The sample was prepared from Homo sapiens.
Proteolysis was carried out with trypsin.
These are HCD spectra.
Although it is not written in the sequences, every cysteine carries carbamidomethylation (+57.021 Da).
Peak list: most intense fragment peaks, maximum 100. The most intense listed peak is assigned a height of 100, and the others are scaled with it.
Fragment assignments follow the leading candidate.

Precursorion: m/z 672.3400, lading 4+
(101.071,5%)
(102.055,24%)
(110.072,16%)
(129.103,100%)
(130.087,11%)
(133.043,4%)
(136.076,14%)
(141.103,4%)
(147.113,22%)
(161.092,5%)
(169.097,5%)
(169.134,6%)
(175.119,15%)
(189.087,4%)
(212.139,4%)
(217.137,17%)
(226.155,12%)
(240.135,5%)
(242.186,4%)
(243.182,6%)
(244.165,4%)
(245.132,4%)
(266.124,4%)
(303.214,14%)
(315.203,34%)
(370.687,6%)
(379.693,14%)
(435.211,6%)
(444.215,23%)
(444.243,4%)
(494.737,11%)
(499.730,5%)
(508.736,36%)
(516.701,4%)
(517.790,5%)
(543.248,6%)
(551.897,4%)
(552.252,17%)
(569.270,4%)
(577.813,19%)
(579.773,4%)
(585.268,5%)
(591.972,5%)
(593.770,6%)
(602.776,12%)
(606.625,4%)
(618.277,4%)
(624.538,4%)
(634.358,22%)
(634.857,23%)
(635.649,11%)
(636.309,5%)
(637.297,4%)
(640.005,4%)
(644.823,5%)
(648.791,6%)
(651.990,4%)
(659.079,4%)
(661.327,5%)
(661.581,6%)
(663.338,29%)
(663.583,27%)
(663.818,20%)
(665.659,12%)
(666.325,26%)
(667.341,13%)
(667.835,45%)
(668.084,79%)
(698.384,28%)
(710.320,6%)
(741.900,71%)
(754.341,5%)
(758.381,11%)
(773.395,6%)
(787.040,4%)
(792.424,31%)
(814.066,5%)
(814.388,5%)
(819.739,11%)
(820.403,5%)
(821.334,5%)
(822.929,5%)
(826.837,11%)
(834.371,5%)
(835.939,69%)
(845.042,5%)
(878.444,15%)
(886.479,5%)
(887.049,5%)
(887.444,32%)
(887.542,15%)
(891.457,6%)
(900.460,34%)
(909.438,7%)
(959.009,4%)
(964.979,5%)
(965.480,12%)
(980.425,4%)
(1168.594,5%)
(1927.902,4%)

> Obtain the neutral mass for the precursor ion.
The m/z less the proton mass (1.00728), all multiplied by 4, is 2685.331 Da.

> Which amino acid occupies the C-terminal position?
Lysine, symbol K.

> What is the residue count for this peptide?
23 amino acid residues.

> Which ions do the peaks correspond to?
147.11 -> y1; 315.20 -> y3; 444.24 -> y4; 577.81 -> y10^2; 634.36 -> y11^2; 698.38 -> y12^2; 741.90 -> y13^2; 792.42 -> y14^2; 835.94 -> y15^2; 900.46 -> y16^2; 964.98 -> y17^2; 819.74 -> y21^3; 758.38 -> b6; 379.69 -> b6^2; 444.22 -> b7^2; 508.74 -> b8^2; 552.25 -> b9^2; 602.78 -> b10^2; 710.32 -> b12^2; 909.44 -> b15^2; 606.63 -> b15^3; 129.10 -> y1-H2O; 130.09 -> y1-NH3; 891.46 -> y16-H2O^2; 212.14 -> b2-H2O; 370.69 -> b6-H2O^2; 435.21 -> b7-H2O^2; 499.73 -> b8-H2O^2; 543.25 -> b9-H2O^2; 593.77 -> b10-H2O^2; 667.84 -> prec-H2O^4; 668.08 -> prec-NH3^4; 141.10 -> internal PA-CO; 161.09 -> internal ST-CO; 169.10 -> internal PA; 189.09 -> internal ST; 101.07 -> immonium Q; 102.06 -> immonium E; 634.86 -> y11^2 iso1

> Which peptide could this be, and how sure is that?
TKRNEEEESTSQIERPLSQEPAK
Chance of being right: 98%

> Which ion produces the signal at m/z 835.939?
The ion y15^2 accounts for m/z 835.939: the last 15 residues (STSQIERPLSQEPAK), charge 2+.

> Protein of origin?
RNA-binding protein 34 (RBM34, P42696), residues 82 to 104.

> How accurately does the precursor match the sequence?
From the calculated m/z, 672.3374, an error of +3.8 ppm follows.